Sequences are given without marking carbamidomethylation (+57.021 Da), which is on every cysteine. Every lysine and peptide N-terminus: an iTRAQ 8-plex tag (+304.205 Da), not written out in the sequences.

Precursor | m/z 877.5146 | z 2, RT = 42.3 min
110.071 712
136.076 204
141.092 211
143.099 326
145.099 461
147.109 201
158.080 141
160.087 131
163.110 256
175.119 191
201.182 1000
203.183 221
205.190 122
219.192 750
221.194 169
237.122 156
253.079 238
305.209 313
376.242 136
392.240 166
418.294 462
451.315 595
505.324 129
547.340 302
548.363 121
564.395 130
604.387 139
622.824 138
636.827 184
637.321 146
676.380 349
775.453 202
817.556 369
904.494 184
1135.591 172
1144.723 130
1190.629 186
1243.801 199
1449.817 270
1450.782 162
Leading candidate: LEEVETNALK
Chance of being right: 0.99
Alternative assignments: n/a
Elemental formula: C63[13C]14H132N18[15N]2O25; Theoretical neutral mass: 1753.0083 Da; Cleavages seen: 7 of 9; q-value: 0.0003; Protein match: Paramyosin (C7M84_008709, A0A3R7M4R5); Protein positions: 386-395; Protein's organism: Penaeus vannamei
Assignments:
- 418.294: b1
- 451.315: y1
- 547.340: b2
- 564.395: y2
- 676.380: b3
- 775.453: b4
- 904.494: b5
- 1190.629: b8

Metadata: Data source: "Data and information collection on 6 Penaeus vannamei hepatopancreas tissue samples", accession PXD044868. Source species: Penaeus vannamei. Sample conditions: material: hepatopancreas; treatment: white spot syndrome virus infection; time: 12 h post infection. Digestion: trypsin. Instrument | Q Exactive HF.